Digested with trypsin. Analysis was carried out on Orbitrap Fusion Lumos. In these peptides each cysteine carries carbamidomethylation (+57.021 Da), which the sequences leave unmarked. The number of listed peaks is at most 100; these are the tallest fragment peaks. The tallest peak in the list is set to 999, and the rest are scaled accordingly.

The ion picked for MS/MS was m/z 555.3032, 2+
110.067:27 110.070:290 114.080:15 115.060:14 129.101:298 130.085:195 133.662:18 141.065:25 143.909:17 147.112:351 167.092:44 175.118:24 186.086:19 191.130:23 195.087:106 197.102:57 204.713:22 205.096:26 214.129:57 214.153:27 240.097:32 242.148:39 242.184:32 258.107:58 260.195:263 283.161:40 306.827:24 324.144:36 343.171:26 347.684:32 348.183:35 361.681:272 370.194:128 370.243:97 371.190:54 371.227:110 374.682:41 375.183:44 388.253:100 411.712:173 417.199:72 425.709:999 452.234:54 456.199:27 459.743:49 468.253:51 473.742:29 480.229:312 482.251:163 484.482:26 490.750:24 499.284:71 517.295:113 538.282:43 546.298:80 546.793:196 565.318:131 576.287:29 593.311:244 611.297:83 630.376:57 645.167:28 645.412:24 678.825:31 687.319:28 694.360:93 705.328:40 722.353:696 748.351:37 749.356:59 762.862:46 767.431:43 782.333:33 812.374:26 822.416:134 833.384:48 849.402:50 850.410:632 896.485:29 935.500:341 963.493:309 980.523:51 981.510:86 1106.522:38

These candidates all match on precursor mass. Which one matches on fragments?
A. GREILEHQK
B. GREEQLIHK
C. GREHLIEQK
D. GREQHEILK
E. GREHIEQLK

E, sequence GREHIEQLK. Series b and y, matched ions: 7 for A, 7 for B, 11 for C, 10 for D and 17 for E.

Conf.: 99%
Peak annotations: 147.112 is y1, 260.195 is y2, 388.253 is y3, 517.295 is y4, 630.376 is y5, 767.431 is y6, 896.485 is y7, 214.129 is b2, 343.171 is b3, 480.229 is b4, 593.311 is b5, 722.353 is b6, 361.681 is b6^2, 850.410 is b7, 425.709 is b7^2, 963.493 is b8, 482.251 is b8^2, 129.101 is y1-18, 130.085 is y1-17, 242.184 is y2-18, 370.243 is y3-18, 371.227 is y3-17, 499.284 is y4-18, 197.102 is b2-17, 576.287 is b5-17, 705.328 is b6-17, 833.384 is b7-17, 417.199 is b7-17^2, 473.742 is b8-17^2, 452.234 is a4, 565.318 is a5, 694.360 is a6, 822.416 is a7, 935.500 is a8, 546.298 is parent-18^2, 546.793 is parent-17^2, 214.153 is int(QL-28), 240.097 is int(EQ-18), 242.148 is int(QL), 258.107 is int(EQ), 371.190 is int(IEQ), 110.070 is Imm-H
Probable co-eluting peptide: HGFGGVGQATHGQHNR, 3+, precursor 553.93. Ions: 175.118 is y1, 195.087 is b2, 456.199 is b5, 611.297 is y5, 748.351 is y6, 849.402 is y7